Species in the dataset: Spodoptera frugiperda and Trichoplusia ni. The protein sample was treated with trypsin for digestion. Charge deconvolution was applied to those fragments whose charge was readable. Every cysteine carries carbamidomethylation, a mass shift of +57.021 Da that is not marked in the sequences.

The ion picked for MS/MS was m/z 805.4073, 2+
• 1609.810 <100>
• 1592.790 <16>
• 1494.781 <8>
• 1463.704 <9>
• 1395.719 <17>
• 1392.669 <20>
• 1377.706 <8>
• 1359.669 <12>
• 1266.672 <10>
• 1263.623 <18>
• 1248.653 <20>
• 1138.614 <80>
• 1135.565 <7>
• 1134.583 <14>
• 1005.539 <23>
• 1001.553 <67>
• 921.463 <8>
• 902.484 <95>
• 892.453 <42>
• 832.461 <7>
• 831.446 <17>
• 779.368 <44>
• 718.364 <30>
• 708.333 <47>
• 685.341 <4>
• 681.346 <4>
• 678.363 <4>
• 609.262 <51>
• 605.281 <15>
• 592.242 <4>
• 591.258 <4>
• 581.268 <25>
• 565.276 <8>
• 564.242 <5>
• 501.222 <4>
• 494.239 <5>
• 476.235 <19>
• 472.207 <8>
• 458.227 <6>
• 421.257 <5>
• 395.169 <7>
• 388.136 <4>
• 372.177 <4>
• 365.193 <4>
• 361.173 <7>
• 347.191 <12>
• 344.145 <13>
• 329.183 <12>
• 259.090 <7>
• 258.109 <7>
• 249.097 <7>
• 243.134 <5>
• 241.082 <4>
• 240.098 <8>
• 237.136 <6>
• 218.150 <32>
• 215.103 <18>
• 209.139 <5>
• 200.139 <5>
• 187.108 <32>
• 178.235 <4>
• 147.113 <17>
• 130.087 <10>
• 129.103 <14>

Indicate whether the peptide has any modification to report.
Nope.

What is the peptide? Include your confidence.
DVEQHVAILEEEAK [secure]

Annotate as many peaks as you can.
147.113 -> y1, 218.150 -> y2, 347.191 -> y3, 476.235 -> y4, 605.281 -> y5, 718.364 -> y6, 831.446 -> y7, 902.484 -> y8, 1001.553 -> y9, 1138.614 -> y10, 1266.672 -> y11, 1395.719 -> y12, 1494.781 -> y13, 215.103 -> b2, 344.145 -> b3, 472.207 -> b4, 609.262 -> b5, 708.333 -> b6, 779.368 -> b7, 892.453 -> b8, 1005.539 -> b9, 1134.583 -> b10, 1263.623 -> b11, 1392.669 -> b12, 1463.704 -> b13, 129.103 -> y1-H2O, 130.087 -> y1-NH3, 200.139 -> y2-H2O, 329.183 -> y3-H2O, 458.227 -> y4-H2O, 1248.653 -> y11-H2O, 1377.706 -> y12-H2O, 591.258 -> b5-H2O, 592.242 -> b5-NH3, 187.108 -> a2, 581.268 -> a5, 1609.810 -> precursor, 209.139 -> int HV-CO, 237.136 -> int HV, 240.098 -> int EQ-H2O, 243.134 -> int LE, 258.109 -> int EQ, 365.193 -> int QHV, 372.177 -> int LEE, 388.136 -> int EEE, 395.169 -> int EQH, 421.257 -> int HVAI, 494.239 -> int VEQH, 501.222 -> int LEEE

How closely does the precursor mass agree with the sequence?
The error is +0.3 ppm relative to the theoretical m/z of 805.4070.